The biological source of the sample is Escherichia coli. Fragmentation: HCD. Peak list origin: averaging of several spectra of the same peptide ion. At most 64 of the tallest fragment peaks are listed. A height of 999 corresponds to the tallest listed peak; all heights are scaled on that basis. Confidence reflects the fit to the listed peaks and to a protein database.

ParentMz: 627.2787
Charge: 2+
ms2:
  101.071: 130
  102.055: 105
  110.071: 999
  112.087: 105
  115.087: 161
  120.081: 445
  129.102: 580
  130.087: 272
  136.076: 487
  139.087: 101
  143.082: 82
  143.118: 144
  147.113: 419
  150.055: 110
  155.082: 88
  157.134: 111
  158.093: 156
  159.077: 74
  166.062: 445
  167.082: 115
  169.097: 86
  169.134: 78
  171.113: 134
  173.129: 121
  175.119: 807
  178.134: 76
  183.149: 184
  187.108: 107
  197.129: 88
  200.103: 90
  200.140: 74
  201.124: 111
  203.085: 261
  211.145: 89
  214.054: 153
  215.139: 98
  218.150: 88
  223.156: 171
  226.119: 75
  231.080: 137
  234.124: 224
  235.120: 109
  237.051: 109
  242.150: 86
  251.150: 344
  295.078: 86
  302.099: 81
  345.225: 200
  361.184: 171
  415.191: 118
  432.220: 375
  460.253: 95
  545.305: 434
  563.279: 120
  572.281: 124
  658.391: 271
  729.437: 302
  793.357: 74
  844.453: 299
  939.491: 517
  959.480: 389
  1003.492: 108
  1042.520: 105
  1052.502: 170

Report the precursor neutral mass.
The value is 1252.543 Da, the product of (m/z − 1.00728) and 2.

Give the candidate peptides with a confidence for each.
M[Oxidation]M[Oxidation]DDALLAGER
Certainty: near certain
Also possible: none in contention

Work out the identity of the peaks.
E immonium: 102.06
R-NH3 immonium: 112.09
y1-NH3: 158.09
y1: 175.12
b2-CH4SO: 231.08
int. LAG: 242.15
b2: 295.08
int. DDA: 302.10
y3: 361.18
y4-NH3: 415.19
y4: 432.22
y5: 545.31
y6: 658.39
y8: 844.45
y9: 959.48
y10-CH4SO: 1042.52

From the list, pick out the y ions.
y1, y3, y4, y5, y6, y8 and y9.

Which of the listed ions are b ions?
b2.